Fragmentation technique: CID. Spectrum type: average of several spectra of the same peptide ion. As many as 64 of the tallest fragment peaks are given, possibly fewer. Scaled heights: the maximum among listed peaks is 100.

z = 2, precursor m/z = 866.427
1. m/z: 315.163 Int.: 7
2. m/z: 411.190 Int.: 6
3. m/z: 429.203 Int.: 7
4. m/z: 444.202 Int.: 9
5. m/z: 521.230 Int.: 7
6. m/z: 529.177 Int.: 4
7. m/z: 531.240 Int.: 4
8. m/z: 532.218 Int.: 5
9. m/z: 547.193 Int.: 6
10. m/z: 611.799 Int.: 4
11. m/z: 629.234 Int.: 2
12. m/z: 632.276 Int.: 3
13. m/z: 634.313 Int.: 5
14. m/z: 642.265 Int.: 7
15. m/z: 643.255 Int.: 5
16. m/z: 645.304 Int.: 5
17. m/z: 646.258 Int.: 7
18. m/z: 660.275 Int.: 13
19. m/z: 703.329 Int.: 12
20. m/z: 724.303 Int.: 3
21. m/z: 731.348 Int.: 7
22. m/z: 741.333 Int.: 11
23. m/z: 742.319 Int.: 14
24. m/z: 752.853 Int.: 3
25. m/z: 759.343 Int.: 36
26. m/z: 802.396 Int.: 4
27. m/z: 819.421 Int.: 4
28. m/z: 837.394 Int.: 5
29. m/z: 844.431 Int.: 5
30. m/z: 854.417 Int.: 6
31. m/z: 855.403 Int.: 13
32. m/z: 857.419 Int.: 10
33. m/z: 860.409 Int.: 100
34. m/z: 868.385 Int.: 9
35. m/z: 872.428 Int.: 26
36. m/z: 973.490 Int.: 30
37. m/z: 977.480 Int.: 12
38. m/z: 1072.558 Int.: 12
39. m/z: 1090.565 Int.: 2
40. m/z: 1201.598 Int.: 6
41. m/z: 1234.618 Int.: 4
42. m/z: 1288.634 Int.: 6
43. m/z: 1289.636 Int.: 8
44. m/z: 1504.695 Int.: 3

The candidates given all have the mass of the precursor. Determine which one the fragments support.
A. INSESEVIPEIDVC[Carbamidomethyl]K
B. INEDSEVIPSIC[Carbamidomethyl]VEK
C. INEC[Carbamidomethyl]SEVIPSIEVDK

Answer: A
A count of matched b and y ions gives 15 for A, 2 for B and 2 for C.

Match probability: 0.99
Annotated peaks:
y4: 521.23
y5: 634.31
y7: 860.41
y8: 973.49
y9: 1072.56
y10: 1201.60
y11: 1288.63
y13: 1504.70
y13++: 752.85
b3: 315.16
b4: 444.20
b5: 531.24
b6: 660.28
b7: 759.34
b8: 872.43
b6-H2O: 642.27
b6-NH3: 643.26
b7-H2O: 741.33
b7-NH3: 742.32
b8-H2O: 854.42
b8-NH3: 855.40
a6: 632.28
a7: 731.35
a8: 844.43
parent-H2O++: 857.42
y11 M+1: 1289.64